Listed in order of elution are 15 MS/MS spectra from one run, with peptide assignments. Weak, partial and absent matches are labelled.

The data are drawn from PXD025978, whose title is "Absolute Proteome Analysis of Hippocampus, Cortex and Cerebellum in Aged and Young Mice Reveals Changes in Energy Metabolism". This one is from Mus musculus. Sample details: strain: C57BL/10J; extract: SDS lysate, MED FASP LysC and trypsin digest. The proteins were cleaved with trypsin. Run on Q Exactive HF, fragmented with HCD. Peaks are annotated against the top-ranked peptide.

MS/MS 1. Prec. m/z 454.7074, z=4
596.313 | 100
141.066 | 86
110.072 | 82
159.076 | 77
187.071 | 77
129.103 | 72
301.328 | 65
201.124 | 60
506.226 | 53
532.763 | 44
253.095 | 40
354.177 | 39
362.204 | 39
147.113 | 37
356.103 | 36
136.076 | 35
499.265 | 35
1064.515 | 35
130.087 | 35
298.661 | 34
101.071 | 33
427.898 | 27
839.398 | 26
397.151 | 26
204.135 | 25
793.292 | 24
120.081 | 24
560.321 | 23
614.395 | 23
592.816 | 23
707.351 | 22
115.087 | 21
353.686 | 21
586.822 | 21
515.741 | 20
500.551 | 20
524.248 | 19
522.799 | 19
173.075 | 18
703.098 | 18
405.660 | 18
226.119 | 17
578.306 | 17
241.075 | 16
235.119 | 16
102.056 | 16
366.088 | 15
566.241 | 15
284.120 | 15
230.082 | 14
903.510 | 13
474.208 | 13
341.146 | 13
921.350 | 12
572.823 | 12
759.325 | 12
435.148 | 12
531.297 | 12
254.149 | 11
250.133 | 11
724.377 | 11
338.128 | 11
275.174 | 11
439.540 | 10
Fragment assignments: 147.11 [y1]; 204.14 [y2]; 275.17 [y3]; 362.20 [y4]; 499.27 [y5]; 250.13 [y5++]; 596.31 [y6]; 298.66 [y6++]; 724.38 [y7]; 839.40 [y8]; 1064.52 [y10]; 532.76 [y10++]; 439.54 [y12+++]; 506.23 [y14+++]; 187.07 [b2]; 129.10 [y1-H2O]; 130.09 [y1-NH3]; 578.31 [y6-H2O]; 707.35 [y7-NH3]; 353.69 [y7-H2O++]; 354.18 [y7-NH3++]; 524.25 [y10-NH3++]; 159.08 [a2]; 226.12 [int PQ]; 235.12 [int PH]; 241.08 [int CH]; 253.10 [int HD]; 338.13 [int PCH]; 341.15 [int DPQ]; 356.10 [int CHD]; 101.07 [immonium Q]; 110.07 [immonium H]
Likeliest peptide: ADLPCHDPQDQPHSAGK, firm, 99%
Error: -0.1 ppm
Share of listed intensity explained: 60%
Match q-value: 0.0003
Species: Mus musculus
Measured neutral mass: 1814.800 Da

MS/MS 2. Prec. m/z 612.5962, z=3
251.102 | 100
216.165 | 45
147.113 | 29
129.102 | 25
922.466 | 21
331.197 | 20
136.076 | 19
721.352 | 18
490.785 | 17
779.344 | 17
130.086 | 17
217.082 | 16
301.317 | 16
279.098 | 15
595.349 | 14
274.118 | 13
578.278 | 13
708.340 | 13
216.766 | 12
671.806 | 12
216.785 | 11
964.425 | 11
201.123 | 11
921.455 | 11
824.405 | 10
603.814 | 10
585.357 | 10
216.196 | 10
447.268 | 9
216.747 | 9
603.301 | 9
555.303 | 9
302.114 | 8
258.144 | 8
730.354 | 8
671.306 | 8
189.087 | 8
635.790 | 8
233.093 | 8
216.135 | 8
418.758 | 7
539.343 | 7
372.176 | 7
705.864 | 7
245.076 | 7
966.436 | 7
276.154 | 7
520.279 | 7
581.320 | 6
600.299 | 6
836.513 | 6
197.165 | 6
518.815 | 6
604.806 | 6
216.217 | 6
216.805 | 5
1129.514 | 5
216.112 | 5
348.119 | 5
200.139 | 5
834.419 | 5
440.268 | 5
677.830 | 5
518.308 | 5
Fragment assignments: 147.11 [y1]; 331.20 [y3]; 578.28 [y10++]; 635.79 [y11++]; 671.31 [y12++]; 779.34 [y14++]; 279.10 [b2]; 129.10 [y1-H2O]; 130.09 [y1-NH3]; 216.14 [y2-H2O]; 258.14 [y5-H3PO4++]; 730.35 [y14-H3PO4++]; 348.12 [b3-H2O]; 251.10 [a2]; 136.08 [immonium Y]; 671.81 [y12++ iso1]
Likeliest peptide: DYSEADGLSERTT(+79.97)PSK, tentative, 60%; else DYSEADGLS(+79.97)ERTTPSK, speculative, 20%; else DYSEADGLSERT(+79.97)TPSK, speculative, 10%
Species: Mus musculus
Measured neutral mass: 1834.767 Da

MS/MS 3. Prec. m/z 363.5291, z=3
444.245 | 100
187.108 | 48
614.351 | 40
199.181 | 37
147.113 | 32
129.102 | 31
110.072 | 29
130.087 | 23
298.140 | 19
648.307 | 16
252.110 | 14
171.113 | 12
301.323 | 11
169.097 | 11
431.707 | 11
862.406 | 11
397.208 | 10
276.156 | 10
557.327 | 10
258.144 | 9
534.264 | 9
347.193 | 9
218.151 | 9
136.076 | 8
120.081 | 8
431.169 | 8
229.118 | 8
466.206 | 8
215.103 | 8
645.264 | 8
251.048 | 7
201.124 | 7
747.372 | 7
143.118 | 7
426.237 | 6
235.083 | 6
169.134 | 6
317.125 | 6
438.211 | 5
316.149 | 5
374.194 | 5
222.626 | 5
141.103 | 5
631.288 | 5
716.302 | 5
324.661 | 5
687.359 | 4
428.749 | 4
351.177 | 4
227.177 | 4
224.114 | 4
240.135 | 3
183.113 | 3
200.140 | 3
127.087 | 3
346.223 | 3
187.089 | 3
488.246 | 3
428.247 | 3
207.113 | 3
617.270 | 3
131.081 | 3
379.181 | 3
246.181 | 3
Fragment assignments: 147.11 [y1]; 218.15 [y2]; 534.26 [y4]; 648.31 [y5]; 324.66 [y5++]; 747.37 [y6]; 374.19 [y6++]; 862.41 [y7]; 431.71 [y7++]; 488.25 [y8++]; 227.18 [b2]; 129.10 [y1-H2O]; 130.09 [y1-NH3]; 200.14 [y2-H2O]; 201.12 [y2-NH3]; 631.29 [y5-NH3]; 316.15 [y5-NH3++]; 199.18 [a2]; 431.17 [int NH(+15.99)Y]; 110.07 [immonium H]; 136.08 [immonium Y]
Likeliest peptide: LIDVNH(+15.99)YAK, tentative, 45%
Measured neutral mass: 1087.565 Da

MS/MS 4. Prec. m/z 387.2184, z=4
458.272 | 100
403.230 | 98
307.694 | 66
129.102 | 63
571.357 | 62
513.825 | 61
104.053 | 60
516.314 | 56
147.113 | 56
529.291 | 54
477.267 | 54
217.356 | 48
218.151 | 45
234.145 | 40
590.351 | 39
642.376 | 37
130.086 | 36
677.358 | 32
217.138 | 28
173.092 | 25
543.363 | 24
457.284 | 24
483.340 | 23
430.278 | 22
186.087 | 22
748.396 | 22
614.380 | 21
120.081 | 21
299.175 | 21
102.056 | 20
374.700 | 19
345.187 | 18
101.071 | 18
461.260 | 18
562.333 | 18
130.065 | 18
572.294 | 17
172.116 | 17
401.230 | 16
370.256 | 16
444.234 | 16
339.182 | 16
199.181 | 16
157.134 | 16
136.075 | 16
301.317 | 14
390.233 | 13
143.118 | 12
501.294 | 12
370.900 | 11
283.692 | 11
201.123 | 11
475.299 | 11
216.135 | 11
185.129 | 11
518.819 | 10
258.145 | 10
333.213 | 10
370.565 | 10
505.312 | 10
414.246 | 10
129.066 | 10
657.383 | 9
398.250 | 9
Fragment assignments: 147.11 [y1]; 475.30 [y4]; 562.33 [y5]; 677.36 [y6]; 339.18 [y6++]; 748.40 [y7]; 374.70 [y7++]; 444.23 [b3]; 572.29 [b4]; 129.10 [y1-H2O]; 130.09 [y1-NH3]; 457.28 [y4-H2O]; 458.27 [y4-NH3]; 101.07 [immonium Q]
Likeliest peptide: RWTQLLAN(+0.98)SATRK, firm, 99%
Error: +1.4 ppm
Share of listed intensity explained: 26%
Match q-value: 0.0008
Species: Mus musculus
Measured neutral mass: 1544.844 Da

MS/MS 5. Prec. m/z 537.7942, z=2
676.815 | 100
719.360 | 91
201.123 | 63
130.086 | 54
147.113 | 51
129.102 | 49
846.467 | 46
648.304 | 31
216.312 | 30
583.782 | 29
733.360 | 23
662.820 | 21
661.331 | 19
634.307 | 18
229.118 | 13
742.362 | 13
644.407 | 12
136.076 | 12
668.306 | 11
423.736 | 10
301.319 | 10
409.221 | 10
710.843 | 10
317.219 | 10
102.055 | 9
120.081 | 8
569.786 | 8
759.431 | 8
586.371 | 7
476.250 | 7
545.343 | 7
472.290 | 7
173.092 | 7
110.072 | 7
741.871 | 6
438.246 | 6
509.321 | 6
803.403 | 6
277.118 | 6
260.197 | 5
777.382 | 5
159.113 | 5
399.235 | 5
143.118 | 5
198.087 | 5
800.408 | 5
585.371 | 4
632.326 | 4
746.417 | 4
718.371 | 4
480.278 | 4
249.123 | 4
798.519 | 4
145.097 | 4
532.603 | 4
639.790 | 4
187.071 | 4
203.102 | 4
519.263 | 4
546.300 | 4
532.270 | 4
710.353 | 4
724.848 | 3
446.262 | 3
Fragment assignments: 147.11 [y1]; 260.20 [y2]; 545.34 [y4]; 644.41 [y5]; 759.43 [y6]; 846.47 [y7]; 423.74 [y7++]; 480.28 [y8++]; 229.12 [b2]; 129.10 [y1-H2O]; 130.09 [y1-NH3]; 201.12 [a2]; 399.24 [int ERL]; 102.06 [immonium E]
Likeliest peptide: DISDVERLK, firm, 99%
Error: +2.0 ppm
Share of listed intensity explained: 36%
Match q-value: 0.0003
Species: Mus musculus
Measured neutral mass: 1073.574 Da

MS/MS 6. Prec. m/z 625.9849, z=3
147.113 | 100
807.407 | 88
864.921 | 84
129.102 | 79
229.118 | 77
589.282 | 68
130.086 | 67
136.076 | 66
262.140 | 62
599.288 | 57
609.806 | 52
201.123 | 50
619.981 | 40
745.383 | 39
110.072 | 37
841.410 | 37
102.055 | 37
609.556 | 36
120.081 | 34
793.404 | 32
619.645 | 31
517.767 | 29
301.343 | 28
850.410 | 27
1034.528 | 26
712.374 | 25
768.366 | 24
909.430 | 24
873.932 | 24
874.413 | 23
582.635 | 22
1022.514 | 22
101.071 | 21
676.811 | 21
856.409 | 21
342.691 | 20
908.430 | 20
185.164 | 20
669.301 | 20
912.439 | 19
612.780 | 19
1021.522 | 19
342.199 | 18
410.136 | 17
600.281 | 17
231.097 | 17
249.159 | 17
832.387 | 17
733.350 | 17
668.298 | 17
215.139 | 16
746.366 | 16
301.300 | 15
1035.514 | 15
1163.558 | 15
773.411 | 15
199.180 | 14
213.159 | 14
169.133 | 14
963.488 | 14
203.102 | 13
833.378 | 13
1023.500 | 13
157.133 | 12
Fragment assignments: 147.11 [y1]; 262.14 [y2]; 850.41 [y7]; 963.49 [y8]; 1034.53 [y9]; 517.77 [y9++]; 1163.56 [y10]; 582.64 [y15+++]; 599.29 [b5]; 712.37 [b6]; 841.41 [b7]; 912.44 [b8]; 807.41 [b14++]; 864.92 [b15++]; 129.10 [y1-H2O]; 130.09 [y1-NH3]; 832.39 [y7-H2O]; 833.38 [y7-NH3]; 856.41 [b15-NH3++]; 102.06 [a1]; 619.65 [prec-H2O+++]; 619.98 [prec-NH3+++]; 201.12 [int IS]; 101.07 [immonium Q]
Likeliest peptide: ERAQNLEAISRLCEDK at M+1, good, 90%
Share of listed intensity explained: 49%
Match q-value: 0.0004
Species: Mus musculus
Measured neutral mass: 1874.933 Da (M+1 peak)

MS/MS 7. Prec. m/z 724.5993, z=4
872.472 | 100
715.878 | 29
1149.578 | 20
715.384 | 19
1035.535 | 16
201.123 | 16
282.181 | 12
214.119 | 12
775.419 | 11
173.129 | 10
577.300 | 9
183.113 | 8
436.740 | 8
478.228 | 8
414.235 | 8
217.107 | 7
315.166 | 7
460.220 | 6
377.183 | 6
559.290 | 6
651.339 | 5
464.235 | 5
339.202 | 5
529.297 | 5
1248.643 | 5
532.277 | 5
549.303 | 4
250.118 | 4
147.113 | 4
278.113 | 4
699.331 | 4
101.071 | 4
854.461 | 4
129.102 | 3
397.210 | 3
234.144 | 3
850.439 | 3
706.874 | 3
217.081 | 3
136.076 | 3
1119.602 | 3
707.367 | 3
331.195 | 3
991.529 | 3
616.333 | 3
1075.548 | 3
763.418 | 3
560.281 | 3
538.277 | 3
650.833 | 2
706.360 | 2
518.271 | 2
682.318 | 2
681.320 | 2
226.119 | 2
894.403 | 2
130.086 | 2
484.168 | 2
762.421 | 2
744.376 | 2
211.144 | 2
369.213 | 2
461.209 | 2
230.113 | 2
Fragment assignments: 147.11 [y1]; 529.30 [y5]; 616.33 [y6]; 850.44 [y8]; 1075.55 [y10]; 538.28 [y10++]; 650.83 [y13++]; 894.40 [y18++]; 699.33 [b7]; 129.10 [y1-H2O]; 130.09 [y1-NH3]; 414.24 [y4-H2O]; 706.36 [y14-H2O++]; 484.17 [b5-NH3]; 681.32 [b7-H2O]; 101.07 [a1]; 230.11 [a2]
Likeliest peptide: QEN(+0.98)GAVVPLQAGDGEEGPAPQPHSPPSTK, good, 90%
Error: -0.1 ppm
Share of listed intensity explained: 12%
Species: Mus musculus
Measured neutral mass: 2894.368 Da

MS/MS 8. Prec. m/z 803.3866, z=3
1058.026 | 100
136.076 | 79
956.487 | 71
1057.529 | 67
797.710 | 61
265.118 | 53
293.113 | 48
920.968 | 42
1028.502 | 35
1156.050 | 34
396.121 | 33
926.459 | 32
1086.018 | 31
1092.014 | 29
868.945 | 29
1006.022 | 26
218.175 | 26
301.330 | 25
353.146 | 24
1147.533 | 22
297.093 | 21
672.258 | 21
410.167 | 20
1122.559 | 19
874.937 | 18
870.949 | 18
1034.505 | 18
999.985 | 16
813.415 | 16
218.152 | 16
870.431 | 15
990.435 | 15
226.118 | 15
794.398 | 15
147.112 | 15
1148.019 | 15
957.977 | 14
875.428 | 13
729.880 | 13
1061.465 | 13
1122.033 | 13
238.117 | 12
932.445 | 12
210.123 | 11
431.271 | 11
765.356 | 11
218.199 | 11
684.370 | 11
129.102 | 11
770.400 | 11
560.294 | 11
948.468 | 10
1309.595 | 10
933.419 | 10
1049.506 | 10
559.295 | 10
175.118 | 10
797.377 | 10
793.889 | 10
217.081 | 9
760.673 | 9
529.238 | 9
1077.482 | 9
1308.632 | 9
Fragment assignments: 175.12 [y1]; 813.42 [y15++]; 870.43 [y16++]; 920.97 [y17++]; 956.49 [y18++]; 1006.02 [y19++]; 1057.53 [y20++]; 1122.03 [y21++]; 293.11 [b2]; 396.12 [b3]; 265.12 [a2]; 136.08 [immonium Y]; 1058.03 [y20++ iso1]
Likeliest peptide: YECVATNSAGTRYSAPANLYVR at M+2, good, 90%
Share of listed intensity explained: 40%
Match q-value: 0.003
Measured neutral mass: 2407.138 Da (M+2 peak)

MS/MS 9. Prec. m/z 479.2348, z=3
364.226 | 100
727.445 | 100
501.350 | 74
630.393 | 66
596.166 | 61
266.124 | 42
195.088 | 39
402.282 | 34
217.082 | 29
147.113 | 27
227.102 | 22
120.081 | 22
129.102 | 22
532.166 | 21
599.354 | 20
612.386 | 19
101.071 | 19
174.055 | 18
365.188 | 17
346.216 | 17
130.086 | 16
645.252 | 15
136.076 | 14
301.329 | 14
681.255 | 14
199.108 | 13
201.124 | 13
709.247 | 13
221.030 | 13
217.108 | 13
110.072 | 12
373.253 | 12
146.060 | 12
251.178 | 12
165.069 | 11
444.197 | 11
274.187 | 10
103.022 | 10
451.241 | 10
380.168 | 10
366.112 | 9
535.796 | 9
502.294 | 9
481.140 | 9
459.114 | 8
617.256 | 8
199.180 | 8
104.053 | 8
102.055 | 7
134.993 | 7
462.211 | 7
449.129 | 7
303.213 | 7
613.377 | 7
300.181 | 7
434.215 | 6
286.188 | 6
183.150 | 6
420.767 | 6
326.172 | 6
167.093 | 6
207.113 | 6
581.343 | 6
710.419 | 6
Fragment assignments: 147.11 [y1]; 303.21 [y2]; 402.28 [y3]; 501.35 [y4]; 251.18 [y4++]; 630.39 [y5]; 727.45 [y6]; 364.23 [y6++]; 420.77 [y7++]; 535.80 [y9++]; 366.11 [b2]; 481.14 [b3]; 596.17 [b4]; 709.25 [b5]; 129.10 [y1-H2O]; 130.09 [y1-NH3]; 286.19 [y2-NH3]; 612.39 [y5-H2O]; 710.42 [y6-NH3]; 532.17 [b4-CH4SO]; 645.25 [b5-CH4SO]; 681.26 [a5]; 199.11 [int PE-CO]; 227.10 [int PE]; 326.17 [int DLP]; 449.13 [int W(+31.99)DD]; 581.34 [int PEVVR]; 102.06 [immonium E]; 104.05 [immonium M]
Likeliest peptide: M(+15.99)W(+31.99)DDLPEVVRK, good, 90%
Error: +0.9 ppm
Share of listed intensity explained: 60%
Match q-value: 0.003
Species: Mus musculus
Measured neutral mass: 1434.683 Da

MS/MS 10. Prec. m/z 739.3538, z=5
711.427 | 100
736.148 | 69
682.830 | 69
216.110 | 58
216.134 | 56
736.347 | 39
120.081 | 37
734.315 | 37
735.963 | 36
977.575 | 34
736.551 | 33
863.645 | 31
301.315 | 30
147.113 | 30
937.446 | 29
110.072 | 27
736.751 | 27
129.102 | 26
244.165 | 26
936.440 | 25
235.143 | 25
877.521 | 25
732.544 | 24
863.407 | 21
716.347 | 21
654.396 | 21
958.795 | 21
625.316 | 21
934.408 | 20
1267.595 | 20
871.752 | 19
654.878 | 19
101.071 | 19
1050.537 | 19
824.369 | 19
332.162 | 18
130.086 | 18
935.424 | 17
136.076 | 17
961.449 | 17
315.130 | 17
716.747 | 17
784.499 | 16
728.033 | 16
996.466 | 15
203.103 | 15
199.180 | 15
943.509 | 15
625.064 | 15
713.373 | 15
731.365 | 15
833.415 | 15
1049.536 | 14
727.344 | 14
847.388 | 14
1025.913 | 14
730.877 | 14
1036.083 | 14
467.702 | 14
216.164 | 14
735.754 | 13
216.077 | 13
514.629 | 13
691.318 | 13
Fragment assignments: 147.11 [y1]; 244.17 [y2]; 784.50 [y7]; 514.63 [y14+++]; 958.80 [y25+++]; 716.35 [y31^5]; 691.32 [b6]; 934.41 [b8]; 467.70 [b8++]; 1025.91 [b17++]; 129.10 [y1-H2O]; 130.09 [y1-NH3]; 735.75 [prec-H2O^5]; 101.07 [immonium Q]; 110.07 [immonium H]; 120.08 [immonium F]
Likeliest peptide: N(+0.98)GTRNFQDFDCQEHDIETPHGMVHVTIRGLPK, fair, 70%; else NGTRN(+0.98)FQDFDCQEHDIETPHGMVHVTIRGLPK, speculative, 10%
Species: Mus musculus
Measured neutral mass: 3691.733 Da

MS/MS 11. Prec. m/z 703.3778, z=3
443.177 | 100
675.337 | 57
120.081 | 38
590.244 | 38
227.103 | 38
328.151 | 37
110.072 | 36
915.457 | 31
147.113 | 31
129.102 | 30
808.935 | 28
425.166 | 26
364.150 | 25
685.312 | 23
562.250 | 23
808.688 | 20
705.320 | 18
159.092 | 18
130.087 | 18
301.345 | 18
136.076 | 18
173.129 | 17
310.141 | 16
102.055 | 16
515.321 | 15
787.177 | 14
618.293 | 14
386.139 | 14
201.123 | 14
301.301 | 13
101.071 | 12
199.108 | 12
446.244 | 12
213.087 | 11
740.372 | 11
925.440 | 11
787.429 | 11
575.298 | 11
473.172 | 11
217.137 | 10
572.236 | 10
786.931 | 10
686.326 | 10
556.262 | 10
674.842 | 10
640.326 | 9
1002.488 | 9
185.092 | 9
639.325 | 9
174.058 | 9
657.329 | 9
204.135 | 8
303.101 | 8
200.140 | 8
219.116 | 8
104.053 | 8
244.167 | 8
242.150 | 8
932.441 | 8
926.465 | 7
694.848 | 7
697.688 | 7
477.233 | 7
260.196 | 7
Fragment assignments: 147.11 [y1]; 204.14 [y2]; 515.32 [y5]; 446.24 [b8++]; 639.33 [b11++]; 674.84 [b12++]; 129.10 [y1-H2O]; 130.09 [y1-NH3]; 201.12 [y4-NH3++]; 101.07 [immonium Q]; 102.06 [immonium E]; 104.05 [immonium M]; 110.07 [immonium H]; 159.09 [immonium W]
Likeliest peptide: LLQRGHGEWAEAMLPTLGK at M+1, good, 90%
Share of listed intensity explained: 21%
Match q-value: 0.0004
Species: Mus musculus
Measured neutral mass: 2107.112 Da (M+1 peak)

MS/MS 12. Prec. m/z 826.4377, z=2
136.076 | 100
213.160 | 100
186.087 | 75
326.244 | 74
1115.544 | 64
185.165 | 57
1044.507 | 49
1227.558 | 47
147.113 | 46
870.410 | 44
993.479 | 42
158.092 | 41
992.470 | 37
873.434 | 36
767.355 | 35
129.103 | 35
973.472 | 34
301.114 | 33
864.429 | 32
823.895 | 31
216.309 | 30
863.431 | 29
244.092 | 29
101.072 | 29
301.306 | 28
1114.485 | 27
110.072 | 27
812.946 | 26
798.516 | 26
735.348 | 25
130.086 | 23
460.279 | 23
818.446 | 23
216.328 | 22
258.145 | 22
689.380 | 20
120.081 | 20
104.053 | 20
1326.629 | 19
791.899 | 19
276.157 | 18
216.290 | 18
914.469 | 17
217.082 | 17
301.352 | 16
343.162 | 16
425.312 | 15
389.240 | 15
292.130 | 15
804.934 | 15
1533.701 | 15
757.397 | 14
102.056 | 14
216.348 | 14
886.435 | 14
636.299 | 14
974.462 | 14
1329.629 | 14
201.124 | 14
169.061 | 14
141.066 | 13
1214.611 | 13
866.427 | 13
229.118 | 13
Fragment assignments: 147.11 [y1]; 636.30 [y5]; 870.41 [y7]; 1114.49 [y9]; 1227.56 [y10]; 1326.63 [y11]; 213.16 [b2]; 326.24 [b3]; 425.31 [b4]; 129.10 [y1-H2O]; 130.09 [y1-NH3]; 201.12 [y2-NH3]; 185.17 [a2]; 102.06 [immonium E]; 110.07 [immonium H]
Likeliest peptide: VLLVIDEPHTDW(+15.99)AK, fair, 70%
Measured neutral mass: 1650.861 Da

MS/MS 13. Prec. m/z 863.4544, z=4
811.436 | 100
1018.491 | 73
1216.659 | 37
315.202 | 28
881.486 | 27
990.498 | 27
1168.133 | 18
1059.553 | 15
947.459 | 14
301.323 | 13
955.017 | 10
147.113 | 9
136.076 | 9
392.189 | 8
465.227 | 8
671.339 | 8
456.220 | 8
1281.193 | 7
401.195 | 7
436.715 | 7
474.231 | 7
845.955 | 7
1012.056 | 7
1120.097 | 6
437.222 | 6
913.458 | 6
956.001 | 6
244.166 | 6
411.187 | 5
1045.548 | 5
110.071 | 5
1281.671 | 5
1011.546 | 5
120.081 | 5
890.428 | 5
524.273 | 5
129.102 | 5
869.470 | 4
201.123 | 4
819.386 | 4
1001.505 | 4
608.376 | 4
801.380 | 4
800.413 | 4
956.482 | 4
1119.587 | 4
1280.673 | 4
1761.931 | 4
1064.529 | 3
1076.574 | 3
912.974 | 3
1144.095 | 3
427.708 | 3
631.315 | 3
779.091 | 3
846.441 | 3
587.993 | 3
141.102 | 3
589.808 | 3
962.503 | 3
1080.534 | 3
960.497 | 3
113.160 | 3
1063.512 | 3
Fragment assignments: 147.11 [y1]; 315.20 [y3]; 608.38 [y6]; 881.49 [y18++]; 587.99 [y18+++]; 955.02 [y19++]; 1011.55 [y20++]; 1119.59 [y22++]; 1168.13 [y23++]; 779.09 [y23+++]; 1216.66 [y24++]; 811.44 [y24+++]; 1280.67 [y26++]; 631.32 [b7]; 819.39 [b9]; 890.43 [b10]; 947.46 [b11]; 474.23 [b11++]; 1018.49 [b12]; 1063.51 [b23++]; 129.10 [y1-H2O]; 201.12 [y2-NH3]; 456.22 [b5-NH3]; 801.38 [b9-H2O]; 401.20 [b9-H2O++]; 436.72 [b10-H2O++]; 465.23 [b11-H2O++]; 990.50 [a12]; 411.19 [int PPSE]; 524.27 [int PPSEL]; 671.34 [int PPSELF]; 120.08 [immonium F]; 1012.06 [y20++ iso1]; 1120.10 [y22++ iso1]
Likeliest peptide: ARSTGSASTAGAPPSELFPGPGERSLVGFGPPVPAK at M+1, good, 90%
Share of listed intensity explained: 75%
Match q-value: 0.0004
Species: Mus musculus
Measured neutral mass: 3449.788 Da (M+1 peak)

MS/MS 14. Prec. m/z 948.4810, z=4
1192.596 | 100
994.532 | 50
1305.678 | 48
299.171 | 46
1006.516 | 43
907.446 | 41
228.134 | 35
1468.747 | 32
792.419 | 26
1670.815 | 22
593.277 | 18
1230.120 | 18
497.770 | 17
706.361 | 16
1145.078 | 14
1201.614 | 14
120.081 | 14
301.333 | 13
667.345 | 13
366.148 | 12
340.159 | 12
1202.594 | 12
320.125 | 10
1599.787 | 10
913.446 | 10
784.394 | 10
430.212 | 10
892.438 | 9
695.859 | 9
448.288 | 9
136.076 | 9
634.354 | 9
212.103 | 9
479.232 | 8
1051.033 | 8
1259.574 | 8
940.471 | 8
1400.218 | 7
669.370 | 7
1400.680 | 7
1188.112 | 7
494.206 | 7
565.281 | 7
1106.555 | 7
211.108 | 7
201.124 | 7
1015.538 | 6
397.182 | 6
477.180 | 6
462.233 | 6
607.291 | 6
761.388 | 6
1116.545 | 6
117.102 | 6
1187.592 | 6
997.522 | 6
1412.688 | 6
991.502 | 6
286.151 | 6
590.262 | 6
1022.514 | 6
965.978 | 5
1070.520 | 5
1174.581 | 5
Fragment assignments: no assignments
Likeliest peptide: none found
Measured neutral mass: 3789.895 Da

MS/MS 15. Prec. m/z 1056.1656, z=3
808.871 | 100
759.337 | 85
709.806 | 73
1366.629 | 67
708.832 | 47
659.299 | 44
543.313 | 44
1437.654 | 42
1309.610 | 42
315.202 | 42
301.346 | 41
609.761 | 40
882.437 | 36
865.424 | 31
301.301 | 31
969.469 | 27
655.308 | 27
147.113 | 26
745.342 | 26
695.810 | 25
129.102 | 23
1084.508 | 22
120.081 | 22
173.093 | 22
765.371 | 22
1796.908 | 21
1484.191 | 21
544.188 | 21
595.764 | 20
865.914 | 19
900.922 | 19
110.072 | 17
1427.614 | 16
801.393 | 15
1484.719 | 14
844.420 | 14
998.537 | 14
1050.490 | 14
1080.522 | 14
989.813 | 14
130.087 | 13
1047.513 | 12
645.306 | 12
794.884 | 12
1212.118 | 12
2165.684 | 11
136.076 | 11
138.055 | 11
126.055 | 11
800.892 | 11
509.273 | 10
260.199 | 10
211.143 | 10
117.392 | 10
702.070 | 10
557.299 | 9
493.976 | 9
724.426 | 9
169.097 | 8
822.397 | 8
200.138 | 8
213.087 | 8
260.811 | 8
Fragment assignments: 147.11 [y1]; 509.27 [y5]; 882.44 [y8]; 969.47 [y9]; 1084.51 [y10]; 1309.61 [y12]; 655.31 [y12++]; 1366.63 [y13]; 1437.65 [y14]; 1212.12 [y22++]; 709.81 [b12++]; 759.34 [b13++]; 808.87 [b14++]; 865.42 [b15++]; 900.92 [b16++]; 129.10 [y1-H2O]; 130.09 [y1-NH3]; 173.09 [a2]; 1050.49 [prec-NH3+++]; 213.09 [int PD]; 544.19 [int PDESN(+0.98)]; 110.07 [immonium H]; 120.08 [immonium F]; 136.08 [immonium Y]
Likeliest peptide: AEPDESN(+0.98)ARYFHVVIAGPQDSPFEGGTFK, fair, 75%
Measured neutral mass: 3165.475 Da